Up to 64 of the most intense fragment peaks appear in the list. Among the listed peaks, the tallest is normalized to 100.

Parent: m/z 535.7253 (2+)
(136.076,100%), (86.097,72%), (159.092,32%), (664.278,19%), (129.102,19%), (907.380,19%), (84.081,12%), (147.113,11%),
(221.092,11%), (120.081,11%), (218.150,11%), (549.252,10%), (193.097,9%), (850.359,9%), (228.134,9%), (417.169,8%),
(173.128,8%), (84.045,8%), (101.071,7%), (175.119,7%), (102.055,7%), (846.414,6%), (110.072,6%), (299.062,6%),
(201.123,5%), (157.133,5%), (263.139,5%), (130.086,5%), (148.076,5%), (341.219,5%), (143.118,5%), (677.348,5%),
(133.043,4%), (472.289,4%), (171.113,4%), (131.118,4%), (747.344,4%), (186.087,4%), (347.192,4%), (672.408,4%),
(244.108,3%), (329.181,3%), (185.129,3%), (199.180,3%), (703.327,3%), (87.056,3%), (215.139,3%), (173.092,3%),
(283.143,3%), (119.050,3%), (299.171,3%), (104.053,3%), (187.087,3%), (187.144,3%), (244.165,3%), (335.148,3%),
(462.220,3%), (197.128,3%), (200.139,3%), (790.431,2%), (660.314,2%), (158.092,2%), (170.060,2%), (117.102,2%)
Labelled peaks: 136.076: immonium Y; 159.092: immonium W; 664.278: y6; 129.102: y1-18; 907.380: y8; 84.081: immonium K-17; 147.113: y1; 221.092: b2; 218.150: y2; 549.252: y5; 193.097: a2; 850.359: y7; 417.169: y7-17^2; 84.045: immonium E-18; 102.055: immonium E; 201.123: y2-17; 130.086: y1-17; 347.192: y3; 244.108: internal GW; 329.181: y3-18; 462.220: y4; 200.139: y2-18
Peptide call: YGWDSDEAK
Posterior probability: 0.99
Close rivals: n/a
Elemental formula: C47H63N11O18
Calculated mass: 1069.4353 Da
Mass error: +0.7 ppm
Intensity explained: 56%
Bond coverage: 8 of 8
Precursor neutral mass: 1069.436 Da

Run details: organism=Giardia lamblia ATCC 50803. Conditions of this sample: material: trophozoite cells; medium: TYI-S-33; strain: WB-C6; genotype: parental, metronidazole sensitive. Digestion of the proteins employed trypsin. The measurements used Q Exactive Plus as the mass spectrometer and HCD for fragmentation.